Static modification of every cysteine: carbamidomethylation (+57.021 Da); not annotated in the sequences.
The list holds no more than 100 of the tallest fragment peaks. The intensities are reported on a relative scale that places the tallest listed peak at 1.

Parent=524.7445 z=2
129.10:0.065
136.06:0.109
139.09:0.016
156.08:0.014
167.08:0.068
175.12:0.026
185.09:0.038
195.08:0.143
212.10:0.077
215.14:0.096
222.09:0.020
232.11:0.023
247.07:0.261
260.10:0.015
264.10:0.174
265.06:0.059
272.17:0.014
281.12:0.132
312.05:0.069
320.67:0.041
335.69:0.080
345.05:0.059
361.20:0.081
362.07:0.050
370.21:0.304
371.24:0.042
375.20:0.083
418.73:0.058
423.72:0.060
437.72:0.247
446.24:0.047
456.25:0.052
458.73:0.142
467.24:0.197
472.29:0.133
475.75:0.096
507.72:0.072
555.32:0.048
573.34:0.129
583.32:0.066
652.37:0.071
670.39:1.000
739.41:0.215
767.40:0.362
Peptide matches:
1. NPS(ph)PTTRPV (99%)
Precursor error: -0.6 ppm; Matched intensity: 54%; Species: Homo sapiens; Stretches of unproven order: N1-P2, P8-V9
Assignments: b2-NH3 (195.08), b2 (212.10), y2 (215.14), int(PS(ph)) (265.06), b3-H3PO4 (281.12), y6++ (335.69), b3-NH3 (362.07), y7-H3PO4++ (370.21), y3 (371.24), y8-H3PO4++ (418.73), int(PTTR) (456.25), y4 (472.29), parent-H3PO4++ (475.75), y5-H2O (555.32), y5 (573.34), y6-H2O (652.37), y6 (670.39), y7-H3PO4 (739.41)

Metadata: The sample originates from Homo sapiens. Experimental condition: material: cancer cell line. Protein cleavage by trypsin. Data acquired on Q Exactive Plus.